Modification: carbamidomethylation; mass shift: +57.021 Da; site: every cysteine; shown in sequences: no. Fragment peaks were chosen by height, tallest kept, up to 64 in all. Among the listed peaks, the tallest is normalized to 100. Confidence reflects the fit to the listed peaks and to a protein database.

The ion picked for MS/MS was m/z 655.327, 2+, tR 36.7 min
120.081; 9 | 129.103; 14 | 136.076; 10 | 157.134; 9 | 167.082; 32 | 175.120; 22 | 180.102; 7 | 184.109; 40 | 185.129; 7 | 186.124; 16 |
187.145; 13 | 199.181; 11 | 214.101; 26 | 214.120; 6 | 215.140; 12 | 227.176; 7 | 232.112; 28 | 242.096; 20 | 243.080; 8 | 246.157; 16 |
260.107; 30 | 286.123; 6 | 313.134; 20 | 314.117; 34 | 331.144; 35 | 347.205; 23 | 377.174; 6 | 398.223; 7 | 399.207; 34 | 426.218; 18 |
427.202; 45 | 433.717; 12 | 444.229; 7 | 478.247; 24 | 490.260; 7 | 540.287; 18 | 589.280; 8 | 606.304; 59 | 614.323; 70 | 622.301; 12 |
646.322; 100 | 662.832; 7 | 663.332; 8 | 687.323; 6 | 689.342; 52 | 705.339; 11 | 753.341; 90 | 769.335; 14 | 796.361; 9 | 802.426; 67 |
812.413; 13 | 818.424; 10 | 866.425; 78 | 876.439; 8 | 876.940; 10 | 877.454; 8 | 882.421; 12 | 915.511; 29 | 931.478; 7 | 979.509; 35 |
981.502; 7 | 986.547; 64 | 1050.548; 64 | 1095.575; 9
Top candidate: QMALLM[Oxidation]QMTAR
How sure: 99%
PTMs: oxidation on M6
Elemental formula: C53H96N16O16S3
Monoisotopic mass: 1308.6352 Da
Explained intensity: 70%
Organism: Homo sapiens
Observed mass: 1308.639 Da
Marked peaks:
120.081; 9 (?) | 129.103; 14 (?) | 136.076; 10 (?) | 157.134; 9 (int(AL-CO)) | 167.082; 32 (?) | 175.120; 22 (y1+) | 180.102; 7 (?) | 184.109; 40 (?) | 185.129; 7 (int(AL)) | 186.124; 16 (?) |
187.145; 13 (?) | 199.181; 11 (int(LL-CO)) | 214.101; 26 (?) | 214.120; 6 (?) | 215.140; 12 (?) | 227.176; 7 (int(LL)) | 232.112; 28 (a2+) | 242.096; 20 (b2-H2O+) | 243.080; 8 (b2-NH3+) | 246.157; 16 (y2+) |
260.107; 30 (b2+) | 286.123; 6 (?) | 313.134; 20 (b3-H2O+) | 314.117; 34 (b3-NH3+) | 331.144; 35 (b3+) | 347.205; 23 (y3+) | 377.174; 6 (y6++) | 398.223; 7 (?) | 399.207; 34 (?) | 426.218; 18 (b4-H2O+) |
427.202; 45 (b4-NH3+) | 433.717; 12 (y7++) | 444.229; 7 (b4+) | 478.247; 24 (y4+) | 490.260; 7 (y8++) | 540.287; 18 (b5-NH3+) | 589.280; 8 (y5-NH3+) | 606.304; 59 (y5+) | 614.323; 70 (?) | 622.301; 12 (?) |
646.322; 100 (prec-H2O++) | 662.832; 7 (?) | 663.332; 8 (?) | 687.323; 6 (b6-NH3+) | 689.342; 52 (y6-CH4SO+) | 705.339; 11 (?) | 753.341; 90 (y6+) | 769.335; 14 (?) | 796.361; 9 (?) | 802.426; 67 (y7-CH4SO+) |
812.413; 13 (?) | 818.424; 10 (?) | 866.425; 78 (y7+) | 876.439; 8 (?) | 876.940; 10 (?) | 877.454; 8 (?) | 882.421; 12 (?) | 915.511; 29 (y8-CH4SO+) | 931.478; 7 (?) | 979.509; 35 (y8+) |
981.502; 7 (?) | 986.547; 64 (y9-CH4SO+) | 1050.548; 64 (y9+) | 1095.575; 9 (?)

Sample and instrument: Derived from Homo sapiens. The digest was prepared with trypsin. Precursors were fragmented using HCD.